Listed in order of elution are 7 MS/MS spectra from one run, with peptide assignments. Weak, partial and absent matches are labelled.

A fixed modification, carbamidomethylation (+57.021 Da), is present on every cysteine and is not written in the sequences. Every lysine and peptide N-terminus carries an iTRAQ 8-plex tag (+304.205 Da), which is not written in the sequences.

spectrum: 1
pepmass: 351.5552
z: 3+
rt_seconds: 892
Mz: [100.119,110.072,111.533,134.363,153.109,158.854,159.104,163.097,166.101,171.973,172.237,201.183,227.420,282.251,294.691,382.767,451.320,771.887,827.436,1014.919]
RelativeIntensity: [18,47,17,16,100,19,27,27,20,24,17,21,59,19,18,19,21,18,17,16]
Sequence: unidentified

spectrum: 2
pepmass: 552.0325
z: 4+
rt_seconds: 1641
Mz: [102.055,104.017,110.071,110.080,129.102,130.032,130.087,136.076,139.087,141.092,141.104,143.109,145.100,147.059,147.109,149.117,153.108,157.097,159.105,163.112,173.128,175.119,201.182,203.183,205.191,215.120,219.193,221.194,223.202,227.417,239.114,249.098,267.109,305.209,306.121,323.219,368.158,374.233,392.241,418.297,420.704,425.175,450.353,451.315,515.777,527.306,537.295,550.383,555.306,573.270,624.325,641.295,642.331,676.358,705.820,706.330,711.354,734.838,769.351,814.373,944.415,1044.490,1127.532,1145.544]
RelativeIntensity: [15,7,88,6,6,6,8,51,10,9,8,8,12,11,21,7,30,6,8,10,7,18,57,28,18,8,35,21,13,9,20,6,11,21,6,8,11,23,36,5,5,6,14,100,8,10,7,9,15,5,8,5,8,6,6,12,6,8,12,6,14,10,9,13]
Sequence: none found

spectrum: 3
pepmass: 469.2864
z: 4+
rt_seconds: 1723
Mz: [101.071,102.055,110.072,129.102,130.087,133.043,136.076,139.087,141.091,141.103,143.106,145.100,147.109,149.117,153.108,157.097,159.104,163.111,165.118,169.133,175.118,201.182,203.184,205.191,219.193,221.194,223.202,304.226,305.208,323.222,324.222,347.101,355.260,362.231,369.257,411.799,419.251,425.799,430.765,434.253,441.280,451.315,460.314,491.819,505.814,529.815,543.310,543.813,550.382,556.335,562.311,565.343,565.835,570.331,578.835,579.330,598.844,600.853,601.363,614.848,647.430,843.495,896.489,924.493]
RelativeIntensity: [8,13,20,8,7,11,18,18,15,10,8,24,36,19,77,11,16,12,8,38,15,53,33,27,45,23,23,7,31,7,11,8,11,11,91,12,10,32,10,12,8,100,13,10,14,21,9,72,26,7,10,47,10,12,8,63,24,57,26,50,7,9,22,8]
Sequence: KICEGINK (strong, 85%)
Molecular formula: C61[13C]21H144N21[15N]3O22S
Error: -3.1 ppm
Fragment ions: 102.055 immonium E; 133.043 immonium C(cam); 305.208 cleaved tag; 369.257 b1^2; 425.799 b2^2; 451.315 y1; 505.814 b3^2; 570.331 b4^2; 598.844 b5^2

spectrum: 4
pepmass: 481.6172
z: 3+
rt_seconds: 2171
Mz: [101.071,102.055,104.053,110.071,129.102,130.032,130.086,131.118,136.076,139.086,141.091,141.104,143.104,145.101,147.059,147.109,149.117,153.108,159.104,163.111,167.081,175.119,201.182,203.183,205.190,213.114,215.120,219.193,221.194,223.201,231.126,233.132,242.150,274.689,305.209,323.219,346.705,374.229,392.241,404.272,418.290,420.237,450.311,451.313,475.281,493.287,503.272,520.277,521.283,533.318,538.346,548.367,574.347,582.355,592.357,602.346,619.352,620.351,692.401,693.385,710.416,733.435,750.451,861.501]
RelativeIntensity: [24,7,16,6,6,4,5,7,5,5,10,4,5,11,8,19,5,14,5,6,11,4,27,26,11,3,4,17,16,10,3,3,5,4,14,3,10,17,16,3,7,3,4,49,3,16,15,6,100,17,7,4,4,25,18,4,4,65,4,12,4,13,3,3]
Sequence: SEVLQMK (strong, 95%)
Molecular formula: C49[13C]14H111N15[15N]2O18S
Error: -8.7 ppm
Fragment ions: 101.071 immonium Q; 102.055 immonium E; 104.053 immonium M; 242.150 LQ internal; 305.209 cleaved tag; 392.241 b1; 451.313 y1; 493.287 a2; 503.272 b2-H2O; 521.283 b2; 582.355 y2; 592.357 a3; 602.346 b3-H2O; 620.351 b3; 692.401 y3-H2O; 693.385 y3-NH3; 710.416 y3; 733.435 b4; 861.501 b5

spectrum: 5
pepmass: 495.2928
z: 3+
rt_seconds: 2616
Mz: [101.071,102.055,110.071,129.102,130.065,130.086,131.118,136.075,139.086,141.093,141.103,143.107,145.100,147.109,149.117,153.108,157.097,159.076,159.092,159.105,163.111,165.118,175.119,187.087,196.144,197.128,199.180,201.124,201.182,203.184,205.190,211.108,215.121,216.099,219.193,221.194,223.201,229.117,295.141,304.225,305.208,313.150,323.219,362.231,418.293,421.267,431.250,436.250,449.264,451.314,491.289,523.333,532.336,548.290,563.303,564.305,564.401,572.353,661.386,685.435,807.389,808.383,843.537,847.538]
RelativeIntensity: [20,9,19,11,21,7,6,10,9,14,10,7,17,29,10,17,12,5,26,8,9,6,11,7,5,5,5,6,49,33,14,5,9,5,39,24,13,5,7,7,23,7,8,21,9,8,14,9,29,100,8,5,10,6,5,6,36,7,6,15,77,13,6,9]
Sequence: GSWGDLIK (moderate, 75%)
Fragment ions: 159.092 immonium W; 362.231 b1; 421.267 a2; 431.250 b2-H2O; 449.264 b2; 451.314 y1; 564.401 y2; 807.389 b5

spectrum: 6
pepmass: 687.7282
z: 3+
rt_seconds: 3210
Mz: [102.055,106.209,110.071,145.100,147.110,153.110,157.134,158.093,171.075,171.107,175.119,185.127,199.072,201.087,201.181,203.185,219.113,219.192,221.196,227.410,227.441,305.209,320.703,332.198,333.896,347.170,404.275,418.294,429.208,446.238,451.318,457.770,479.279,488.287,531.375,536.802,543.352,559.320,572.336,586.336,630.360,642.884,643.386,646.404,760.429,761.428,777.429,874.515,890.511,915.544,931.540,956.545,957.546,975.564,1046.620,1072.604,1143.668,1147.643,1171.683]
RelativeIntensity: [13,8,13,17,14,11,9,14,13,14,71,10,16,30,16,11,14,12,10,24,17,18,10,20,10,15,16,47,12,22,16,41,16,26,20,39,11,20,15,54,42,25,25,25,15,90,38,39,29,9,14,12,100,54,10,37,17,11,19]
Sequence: VRPAADTGVLFALVGDR (very strong, 99%)
Molecular formula: C85[13C]7H153N26[15N]O26
Error: -2.8 ppm
Fragment ions: 158.093 y1-NH3; 175.119 y1; 320.703 b3-NH3^2; 332.198 LFA internal; 347.170 y3; 404.275 b1; 429.208 y4-NH3; 446.238 y4; 457.770 b6^2; 536.802 b8^2; 543.352 b2-NH3; 559.320 y5; 586.336 b9^2; 630.360 y6; 642.884 b10^2; 643.386 b10^2 iso1; 777.429 y7; 890.511 y8; 1072.604 b8; 1147.643 y11; 1171.683 b9

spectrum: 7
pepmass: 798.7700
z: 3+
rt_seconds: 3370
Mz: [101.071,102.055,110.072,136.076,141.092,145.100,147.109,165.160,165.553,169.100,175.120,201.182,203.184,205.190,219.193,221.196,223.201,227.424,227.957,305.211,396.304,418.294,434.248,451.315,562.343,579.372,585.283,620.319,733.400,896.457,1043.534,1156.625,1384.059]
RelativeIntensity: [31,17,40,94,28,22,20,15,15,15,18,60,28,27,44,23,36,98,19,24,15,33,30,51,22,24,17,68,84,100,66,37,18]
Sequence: EADLYFLIDGSSSIQK (very strong, 98%)
Molecular formula: C94[13C]14H172N24[15N]2O34
Error: -2.4 ppm
Fragment ions: 101.071 immonium Q; 102.055 immonium E; 136.076 immonium Y; 305.211 cleaved tag; 434.248 b1; 451.315 y1; 562.343 y2-NH3; 579.372 y2; 620.319 b3; 733.400 b4; 896.457 b5; 1043.534 b6; 1156.625 b7

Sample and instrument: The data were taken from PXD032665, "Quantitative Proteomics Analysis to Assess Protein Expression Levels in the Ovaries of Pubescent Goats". The biological material was derived from Capra hircus. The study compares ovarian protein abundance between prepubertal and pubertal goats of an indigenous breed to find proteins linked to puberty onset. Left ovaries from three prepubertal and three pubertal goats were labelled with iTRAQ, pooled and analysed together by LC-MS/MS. Sample details: strain: Anhui white goat; material: ovary; itraq mix: prepubertal and pubertal ovaries. Peptides were generated by digestion with trypsin. Data were collected on Q Exactive HF.